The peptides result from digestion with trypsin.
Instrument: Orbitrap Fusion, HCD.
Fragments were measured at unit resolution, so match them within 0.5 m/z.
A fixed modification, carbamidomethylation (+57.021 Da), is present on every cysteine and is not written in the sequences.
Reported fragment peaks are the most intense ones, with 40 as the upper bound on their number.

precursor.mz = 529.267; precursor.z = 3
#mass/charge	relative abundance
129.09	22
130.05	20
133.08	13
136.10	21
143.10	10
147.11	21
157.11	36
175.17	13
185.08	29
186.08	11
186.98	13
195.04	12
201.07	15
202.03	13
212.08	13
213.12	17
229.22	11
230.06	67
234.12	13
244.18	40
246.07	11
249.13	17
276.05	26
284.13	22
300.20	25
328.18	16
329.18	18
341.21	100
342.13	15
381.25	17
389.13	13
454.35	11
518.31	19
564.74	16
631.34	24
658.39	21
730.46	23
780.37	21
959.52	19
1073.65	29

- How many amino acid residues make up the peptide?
  Number of residues: 14.

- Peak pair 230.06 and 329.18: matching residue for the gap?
  Measured gap 99.12 versus residue mass 99.07: a match to valine (V).

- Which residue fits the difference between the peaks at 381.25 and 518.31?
  They sit 137.06 apart, and that matches histidine (H) (residue mass 137.06).

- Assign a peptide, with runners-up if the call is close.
  DNVAINDNVLHFSK, 99%

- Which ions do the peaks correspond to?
  b2	230.06
y9	1073.65
y5	631.34
y6	730.46
y1-18	129.09
y1	147.11
y8	959.52
y4	518.31
b3	329.18
b2-17	213.12
y3	381.25
y2	234.12
b2-18	212.08

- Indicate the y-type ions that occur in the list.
  y1, y2, y3, y4, y5, y6, y8 and y9.

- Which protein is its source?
  GDP-L-fucose synthase (AB1Y20_007333, A0AB34IXA7), residues 98 to 111.

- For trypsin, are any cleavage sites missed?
  None were missed.